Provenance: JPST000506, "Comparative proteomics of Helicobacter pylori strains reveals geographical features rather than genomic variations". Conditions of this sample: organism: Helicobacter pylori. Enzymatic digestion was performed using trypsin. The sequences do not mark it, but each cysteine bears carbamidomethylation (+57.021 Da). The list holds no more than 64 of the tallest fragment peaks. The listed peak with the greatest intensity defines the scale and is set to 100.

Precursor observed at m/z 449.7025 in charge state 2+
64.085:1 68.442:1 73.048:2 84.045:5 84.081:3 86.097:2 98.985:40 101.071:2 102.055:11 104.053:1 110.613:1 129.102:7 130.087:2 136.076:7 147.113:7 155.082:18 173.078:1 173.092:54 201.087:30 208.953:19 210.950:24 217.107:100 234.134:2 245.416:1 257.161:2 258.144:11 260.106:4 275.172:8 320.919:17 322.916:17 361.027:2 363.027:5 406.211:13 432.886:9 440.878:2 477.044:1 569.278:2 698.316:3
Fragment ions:
y1 +K: 147.11
y2 +Q: 275.17
y3 +M: 406.21
y4 +Y: 569.28
y5 +E: 698.32
b2 +AE: 201.09
y1-H2O: 129.10
y1-NH3: 130.09
y2-H2O: 257.16
y2-NH3: 258.14
a2: 173.09
Imm-E-H2O: 84.05
Imm-K-NH3: 84.08
Imm-Q: 101.07
Imm-E: 102.06
Imm-M: 104.05
Imm-Y: 136.08
Sequence: AEEYMQK 99%
Backbone bonds with an ion: 5 of 6 | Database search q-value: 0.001 | Precursor neutral mass: 897.390 Da | Residues the ladder does not order: A1-E2